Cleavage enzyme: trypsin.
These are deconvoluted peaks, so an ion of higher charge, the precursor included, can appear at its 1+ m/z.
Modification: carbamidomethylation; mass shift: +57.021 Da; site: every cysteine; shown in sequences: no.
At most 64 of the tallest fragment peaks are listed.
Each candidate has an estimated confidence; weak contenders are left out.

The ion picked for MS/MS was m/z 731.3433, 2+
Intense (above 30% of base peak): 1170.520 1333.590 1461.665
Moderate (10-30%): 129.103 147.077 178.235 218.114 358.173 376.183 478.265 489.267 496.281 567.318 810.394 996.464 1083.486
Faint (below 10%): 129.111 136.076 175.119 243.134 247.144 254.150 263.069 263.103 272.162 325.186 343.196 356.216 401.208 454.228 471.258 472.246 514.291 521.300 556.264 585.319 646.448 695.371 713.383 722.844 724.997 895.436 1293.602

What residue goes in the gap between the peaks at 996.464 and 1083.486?
Gap of 87.022 observed, consistent with residue mass 87.032 for serine (S).

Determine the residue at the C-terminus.
Arginine, written R.

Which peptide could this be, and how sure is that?
KYSSGEGAQFMTR (99%)

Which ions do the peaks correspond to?
136.076	immonium Y
175.119	y1
810.394	y7
996.464	y9
1083.486	y10
1170.520	y11
1333.590	y12

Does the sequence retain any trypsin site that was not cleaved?
1, on the C-terminal side of K1.

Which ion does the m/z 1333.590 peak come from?
Peak at m/z 1333.590, assigned y12: the last 12 residues (YSSGEGAQFMTR), charge 1+.

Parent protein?
Pescadillo homolog (SFRICE_015315, A0A2H1VIK2, Spodoptera frugiperda), residues 8 to 20 (not unique: other genes encoding it, 2).